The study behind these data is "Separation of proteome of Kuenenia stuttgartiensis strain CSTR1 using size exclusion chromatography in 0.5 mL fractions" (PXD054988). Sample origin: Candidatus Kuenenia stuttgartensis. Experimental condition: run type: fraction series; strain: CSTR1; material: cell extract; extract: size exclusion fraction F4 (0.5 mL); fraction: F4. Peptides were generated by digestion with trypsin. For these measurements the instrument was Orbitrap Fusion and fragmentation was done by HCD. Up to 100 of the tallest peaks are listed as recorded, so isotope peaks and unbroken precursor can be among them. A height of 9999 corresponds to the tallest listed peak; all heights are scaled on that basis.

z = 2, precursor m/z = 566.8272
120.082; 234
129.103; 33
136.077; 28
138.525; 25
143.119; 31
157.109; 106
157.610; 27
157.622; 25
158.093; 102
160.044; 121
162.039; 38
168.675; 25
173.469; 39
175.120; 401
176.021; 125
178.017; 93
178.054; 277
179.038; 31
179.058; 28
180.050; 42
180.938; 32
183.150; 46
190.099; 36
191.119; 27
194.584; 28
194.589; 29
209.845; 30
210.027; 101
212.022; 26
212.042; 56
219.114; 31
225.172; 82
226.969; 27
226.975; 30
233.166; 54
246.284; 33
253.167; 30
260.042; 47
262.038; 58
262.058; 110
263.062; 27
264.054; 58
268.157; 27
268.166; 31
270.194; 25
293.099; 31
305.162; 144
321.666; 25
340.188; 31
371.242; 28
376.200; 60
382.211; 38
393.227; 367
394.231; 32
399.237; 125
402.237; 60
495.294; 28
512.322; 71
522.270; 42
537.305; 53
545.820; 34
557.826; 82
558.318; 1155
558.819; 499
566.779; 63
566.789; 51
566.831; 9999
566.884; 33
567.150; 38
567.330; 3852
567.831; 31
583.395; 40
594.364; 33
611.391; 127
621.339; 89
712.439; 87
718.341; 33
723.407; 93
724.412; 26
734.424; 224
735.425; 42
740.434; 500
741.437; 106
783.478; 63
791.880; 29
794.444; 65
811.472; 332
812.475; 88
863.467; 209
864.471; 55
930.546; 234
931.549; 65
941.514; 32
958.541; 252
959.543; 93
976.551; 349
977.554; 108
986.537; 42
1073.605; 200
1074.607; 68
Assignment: RLEIVEAFR
Match probability: 99%
Calculated mass: 1131.6400 Da | Backbone bonds with an ion: 8 of 8 | Organism: Kuenenia stuttgartiensis | Precursor neutral mass: 1131.640 Da
Explained peaks: y1 175.12, y3 393.23, y4 522.27, y5 621.34, y6 734.42, y7 863.47, y8 976.55, b2 270.19, b3 399.24, b4 512.32, b5 611.39, b6 740.43, b7 811.47, b8 958.54, y1-18 157.11, y1-17 158.09, y2-17 305.16, y3-17 376.20, b2-17 253.17, b3-17 382.21, b4-17 495.29, b5-17 594.36, b6-17 723.41, b7-17 794.44, b8-17 941.51, a3 371.24, a5 583.40, a6 712.44, a7 783.48, a8 930.55, precursor-18^2 557.83, precursor-17^2 558.32, precursor^2 566.83, int(AF-28) 191.12, int(AF) 219.11, imm(F) 120.08, y3 M+1 394.23, precursor-17^2 M+1 558.82, precursor^2 M+1 567.33, precursor^2 M+2 567.83, b6-17 M+1 724.41, y6 M+1 735.43, b6 M+1 741.44, b7 M+1 812.48, y7 M+1 864.47, a8 M+1 931.55, b8 M+1 959.54, y8 M+1 977.55